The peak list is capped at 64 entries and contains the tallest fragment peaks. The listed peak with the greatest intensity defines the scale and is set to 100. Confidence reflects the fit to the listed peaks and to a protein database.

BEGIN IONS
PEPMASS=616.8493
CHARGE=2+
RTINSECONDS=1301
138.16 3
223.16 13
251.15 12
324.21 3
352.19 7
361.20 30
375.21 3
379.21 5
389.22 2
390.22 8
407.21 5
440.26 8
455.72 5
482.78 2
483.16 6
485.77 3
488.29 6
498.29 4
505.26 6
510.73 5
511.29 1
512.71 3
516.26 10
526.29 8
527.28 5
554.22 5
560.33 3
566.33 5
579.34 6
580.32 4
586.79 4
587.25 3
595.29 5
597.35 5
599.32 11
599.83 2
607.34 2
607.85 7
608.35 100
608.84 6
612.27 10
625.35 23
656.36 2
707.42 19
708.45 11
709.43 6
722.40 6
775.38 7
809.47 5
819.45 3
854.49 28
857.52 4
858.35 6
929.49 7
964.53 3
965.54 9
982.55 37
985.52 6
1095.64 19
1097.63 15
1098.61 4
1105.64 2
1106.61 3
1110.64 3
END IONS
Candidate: HLQFVPAAPPR
Match confidence: 0.99
Molecular formula: C58H89N17O13
Calculated mass: 1231.6826 Da
Error: +1.2 ppm
Intensity explained: 61%
Bonds covered: 7 of 10
Labelled peaks:
223.16 a2
251.15 b2
352.19 y3-17
361.20 b3-18
379.21 b3
440.26 y4
488.29 internal LQFV
498.29 a4
511.29 y5
526.29 b4
597.35 a5
607.34 b5-18
607.85 p-18^2
608.35 y6
625.35 b5
707.42 y7
722.40 b6
854.49 y8
965.54 y9-17
982.55 y9
1095.64 y10

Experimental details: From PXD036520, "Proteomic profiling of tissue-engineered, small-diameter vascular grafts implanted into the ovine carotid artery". The sample is from Ovis aries. enzyme=trypsin. The mass spectrometer used for acquisition was timsTOF Pro.